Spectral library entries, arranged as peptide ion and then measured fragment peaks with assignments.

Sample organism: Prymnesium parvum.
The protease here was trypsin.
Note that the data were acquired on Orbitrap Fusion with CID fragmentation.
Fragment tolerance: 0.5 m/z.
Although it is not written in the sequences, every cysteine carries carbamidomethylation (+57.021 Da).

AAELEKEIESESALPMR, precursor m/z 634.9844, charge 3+
244.2 <533> [a3]
338.2 <1399>
343.2 <339>
358.2 <757>
383.2 <363>
385.1 <447>
403.2 <10000> [y3]
445.7 <406> [y8^2+]
451.3 <549>
455.2 <384>
500.3 <460>
501.2 <528>
507.3 <638>
507.8 <435>
514.2 <386> [b5]
516.3 <5908> [y4]
541.7 <391>
550.7 <487>
563.7 <1464>
577.1 <384>
587.4 <2515> [y5]
597.2 <498>
606.3 <1129> [b11-H2O^2+]
614.4 <367>
615.3 <2335> [b11^2+]
616.5 <756>
616.9 <673>
617.2 <705>
620.0 <427>
622.9 <1479>
625.3 <428> [b6-NH3]
625.8 <2590>
626.5 <542>
628.9 <721>
649.8 <1133> [b12-H2O^2+]
658.8 <1328> [b12^2+]
674.4 <4321> [y6]
676.3 <455>
685.3 <4712> [b13-H2O^2+]
686.4 <418>
694.3 <1643> [b13^2+]
731.8 <688>
741.9 <873> [b14-H2O^2+]
750.8 <5479> [b14^2+]
751.5 <373>
759.7 <418>
771.3 <427> [b7]
795.5 <847>
803.4 <542> [y7]
818.5 <468>
824.4 <562>
843.7 <403>
844.9 <1938>
851.5 <475>
860.0 <1788>
871.9 <444>
883.6 <419>
884.3 <597>
884.8 <463>
885.4 <375>
901.3 <588>
911.5 <524>
931.4 <800>
1013.5 <1219> [b9]
Estimated confidence: high

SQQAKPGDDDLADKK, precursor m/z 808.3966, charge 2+
269.1 <1497>
275.1 <1481> [y2]
276.3 <1442>
328.2 <1073>
343.1 <1498>
347.1 <1615>
356.4 <910>
358.1 <991>
403.0 <1047>
413.1 <939>
415.1 <1986> [b4]
415.5 <1556>
460.4 <1184> [y8^2+]
475.2 <1089>
530.1 <1572>
530.8 <912>
531.4 <1666>
548.7 <896>
554.7 <981>
571.5 <878>
597.1 <1127>
604.4 <1635>
619.6 <1182>
644.6 <913>
658.4 <1481>
689.3 <1442> [y6]
693.7 <1081>
694.4 <1052>
711.1 <1375>
712.5 <1361>
713.1 <1190>
726.2 <910>
735.3 <892>
744.4 <5254>
748.3 <1621>
752.3 <1056>
764.6 <3738> [y14^2+]
765.3 <1372>
767.3 <938>
771.5 <976>
772.2 <3159>
772.5 <1345>
782.4 <1346>
784.9 <1122>
790.4 <10000>
790.8 <2007>
791.3 <3838>
799.3 <1705> [parent-H2O^2+]
799.7 <917>
927.1 <1245>
927.5 <2400> [b9]
942.0 <891>
943.6 <900>
1055.5 <1246> [y10-H2O]
1073.5 <9292> [y10]
1073.9 <1135>
1118.9 <2010>
1201.5 <1709> [y11]
1272.8 <2627>
1341.4 <2712> [b13]
1341.7 <2456>
1400.6 <1120> [y13]
1437.9 <881>
1469.5 <913> [b14]
Estimated confidence: high

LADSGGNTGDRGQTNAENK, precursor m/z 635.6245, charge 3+
185.0 <637>
244.1 <825> [y2-NH3]
245.1 <418>
258.3 <488>
261.1 <562> [y2]
306.3 <732>
327.3 <420>
329.2 <609>
341.2 <859>
344.2 <419>
361.1 <609>
376.1 <672>
387.4 <665>
400.3 <504>
402.3 <606>
418.3 <721>
426.2 <446> [b5-H2O]
460.4 <479>
461.2 <496> [y4]
470.2 <743>
471.2 <446>
488.4 <751>
489.2 <800>
506.3 <426>
520.3 <2159>
551.1 <665>
570.4 <636>
570.9 <521>
571.3 <6177>
571.7 <503>
575.3 <527> [y5]
581.8 <448>
586.8 <461>
589.7 <544>
590.2 <839>
591.2 <1787>
592.9 <498>
593.3 <865>
595.3 <452> [y11^2+]
599.3 <876>
600.2 <1339>
601.3 <921>
605.3 <691>
608.3 <635>
609.2 <1301>
609.6 <429>
615.3 <492>
617.4 <10000>
618.3 <5425>
626.4 <4153>
629.6 <604>
731.3 <542>
759.9 <2957> [y15^2+]
800.4 <475>
803.4 <3064> [y16^2+]
851.9 <1652> [y17-H2O^2+]
860.6 <607>
860.9 <8491> [y17^2+]
871.6 <442>
896.4 <619> [y18^2+]
912.4 <424>
929.4 <2581>
996.4 <443>
1011.3 <554>
Estimated confidence: high

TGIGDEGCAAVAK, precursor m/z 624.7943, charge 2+
200.2 <324> [y2-H2O]
218.1 <1809> [y2]
223.1 <243>
227.1 <512>
244.2 <315> [a3]
262.1 <400>
272.2 <1263> [b3]
283.2 <257>
313.2 <207>
317.2 <1027> [y3]
329.2 <670> [b4]
343.1 <220>
375.2 <452>
388.2 <1020> [y4]
389.2 <244> [y4 isotope]
398.3 <376>
415.1 <201>
426.2 <942> [b5-H2O]
427.2 <225>
444.2 <2571> [b5]
445.1 <239> [b5 isotope]
459.3 <629> [y5]
479.3 <348>
537.2 <285>
545.8 <3762> [y11^2+]
546.3 <1326>
555.3 <1015> [b6-H2O]
559.3 <232>
561.3 <212>
573.2 <1227> [b6]
574.2 <804>
574.6 <343>
606.7 <259>
607.3 <1147>
607.8 <331>
608.2 <292>
613.7 <223>
615.8 <3228> [parent-H2O^2+]
616.3 <2372>
619.2 <887> [y6]
672.4 <208>
676.4 <4866> [y7]
677.4 <1244> [y7 isotope]
715.9 <224>
787.3 <259> [y8-H2O]
790.3 <259> [b8]
805.4 <2739> [y8]
806.4 <1216> [y8 isotope]
843.4 <384> [b9-H2O]
914.4 <806> [b10-H2O]
915.4 <250> [b10-H2O isotope]
920.5 <1993> [y9]
921.5 <672> [y9 isotope]
932.4 <917> [b10]
933.4 <330> [b10 isotope]
977.4 <10000> [y10]
978.5 <3943> [y10 isotope]
1013.4 <608> [b11-H2O]
1014.4 <247> [b11-H2O isotope]
1031.5 <2798> [b11]
1032.5 <1324> [b11 isotope]
1084.6 <380> [b12-H2O]
1102.5 <818> [b12]
1103.4 <450> [b12 isotope]
Estimated confidence: high

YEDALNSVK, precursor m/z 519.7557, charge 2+
173.2 <133>
175.2 <149>
202.1 <1172>
203.1 <169>
220.1 <123>
233.2 <692>
242.2 <480>
246.2 <262> [y2]
247.2 <134>
260.2 <2128>
261.2 <1630>
265.2 <4626> [a2]
266.2 <690>
276.1 <221> [b2-NH3]
292.8 <352>
293.2 <5161> [b2]
294.2 <680>
329.1 <343>
333.3 <403> [y3]
355.2 <183>
373.4 <224>
374.2 <489>
405.3 <323>
408.2 <1232> [b3]
419.2 <196>
419.7 <559>
420.3 <133>
429.3 <153>
447.3 <1272> [y4]
448.3 <313> [y4 isotope]
455.7 <188>
479.3 <635> [b4]
485.3 <137>
488.2 <172>
502.3 <1041>
503.1 <246>
504.2 <119>
508.2 <389>
511.1 <2717> [parent-H2O^2+]
511.8 <482>
514.0 <1943>
560.3 <1326> [y5]
561.4 <395> [y5 isotope]
592.3 <494> [b5]
593.8 <308>
594.3 <153>
603.3 <123>
610.3 <123>
631.4 <1202> [y6]
632.4 <273> [y6 isotope]
664.8 <134>
680.3 <140>
681.4 <227>
682.2 <183>
706.4 <136>
746.0 <279>
746.5 <10000> [y7]
747.4 <3762> [y7 isotope]
748.1 <185>
777.4 <143>
838.5 <172>
875.5 <853> [y8]
876.5 <196> [y8 isotope]
892.3 <133>
Estimated confidence: high